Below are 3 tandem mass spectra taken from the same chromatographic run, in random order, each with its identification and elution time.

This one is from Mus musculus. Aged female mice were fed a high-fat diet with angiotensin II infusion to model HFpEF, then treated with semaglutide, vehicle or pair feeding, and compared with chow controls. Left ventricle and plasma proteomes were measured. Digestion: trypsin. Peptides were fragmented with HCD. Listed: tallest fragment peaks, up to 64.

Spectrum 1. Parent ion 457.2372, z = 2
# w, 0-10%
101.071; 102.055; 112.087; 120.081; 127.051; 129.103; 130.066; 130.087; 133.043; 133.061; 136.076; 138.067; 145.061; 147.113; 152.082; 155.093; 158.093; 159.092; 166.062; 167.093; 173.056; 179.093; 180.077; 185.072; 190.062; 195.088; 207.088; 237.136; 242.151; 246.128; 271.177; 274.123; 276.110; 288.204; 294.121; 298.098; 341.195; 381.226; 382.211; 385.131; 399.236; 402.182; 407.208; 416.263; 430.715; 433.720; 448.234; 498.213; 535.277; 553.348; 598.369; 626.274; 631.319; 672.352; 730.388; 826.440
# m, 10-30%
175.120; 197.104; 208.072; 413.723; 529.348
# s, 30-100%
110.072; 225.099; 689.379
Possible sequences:
* SHC[Carbamidomethyl]IQIR [0.99]
Fragment ions:
mz,ion
101.071,Imm-Q
110.072,Imm-H
112.087,Imm-R-NH3
133.043,Imm-C(cam)
158.093,y(1)-NH3
175.120,y(1)
197.104,a(2)
207.088,b(2)-H2O
225.099,b(2)
242.151,IQ internal
246.128,C[Carbamidomethyl]I-CO internal
271.177,y(2)-NH3
274.123,C[Carbamidomethyl]I internal
288.204,y(2)
298.098,HC[Carbamidomethyl] internal
385.131,b(3)
399.236,y(3)-NH3
402.182,C[Carbamidomethyl]IQ internal
413.723,y(6)^2
416.263,y(3)
448.234,parent-H2O^2
498.213,b(4)
529.348,y(4)
626.274,b(5)
672.352,y(5)-NH3
689.379,y(5)
826.440,y(6)
Recorded at 13.4 min

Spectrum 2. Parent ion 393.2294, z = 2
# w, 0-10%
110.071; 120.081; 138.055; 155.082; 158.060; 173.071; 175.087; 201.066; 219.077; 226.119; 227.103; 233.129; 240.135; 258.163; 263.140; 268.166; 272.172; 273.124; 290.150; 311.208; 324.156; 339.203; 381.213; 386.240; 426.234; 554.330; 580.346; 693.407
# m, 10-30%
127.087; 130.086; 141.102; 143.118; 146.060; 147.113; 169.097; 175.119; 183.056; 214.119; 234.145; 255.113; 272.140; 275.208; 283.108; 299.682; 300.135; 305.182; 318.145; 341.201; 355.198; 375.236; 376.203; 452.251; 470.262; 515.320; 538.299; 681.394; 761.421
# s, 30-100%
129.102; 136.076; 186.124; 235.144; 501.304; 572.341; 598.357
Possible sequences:
* NVGPLASK [0.98]
Fragment ions:
mz,ion
129.102,y(1)-H2O
130.086,y(1)-NH3
147.113,y(1)
186.124,a(2)
214.119,b(2)
234.145,y(2)
258.163,y(5)^2
268.166,GPL internal
305.182,y(3)
339.203,GPLA internal
515.320,y(5)
554.330,y(6)-H2O
572.341,y(6)
Recorded at 14.2 min

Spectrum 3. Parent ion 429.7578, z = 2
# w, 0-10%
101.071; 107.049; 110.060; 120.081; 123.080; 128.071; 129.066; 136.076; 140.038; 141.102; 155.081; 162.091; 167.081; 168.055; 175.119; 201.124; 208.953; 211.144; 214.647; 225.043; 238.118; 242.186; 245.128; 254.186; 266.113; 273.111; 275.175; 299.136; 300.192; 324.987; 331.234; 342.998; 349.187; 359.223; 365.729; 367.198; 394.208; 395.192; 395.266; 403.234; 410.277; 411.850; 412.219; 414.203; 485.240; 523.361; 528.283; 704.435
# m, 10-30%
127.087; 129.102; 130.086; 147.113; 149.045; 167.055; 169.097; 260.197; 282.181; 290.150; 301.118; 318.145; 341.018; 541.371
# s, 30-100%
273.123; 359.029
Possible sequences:
* [Delta:H(2)C(2)]-QYLPALK [0.90]
Fragment ions:
mz,ion
101.071,Imm-Q
127.087,a(1)
129.102,y(1)-H2O
130.086,y(1)-NH3
136.076,Imm-Y
147.113,y(1)
155.081,b(1)
214.647,y(4)^2
242.186,y(2)-H2O
260.197,y(2)
282.181,LPA internal
290.150,a(2)
301.118,b(2)-NH3
318.145,b(2)
331.234,y(3)
395.266,LPAL internal
403.234,a(3)
410.277,y(4)-H2O
414.203,b(3)-NH3
528.283,b(4)
541.371,y(5)
704.435,y(6)
Recorded at 48.6 min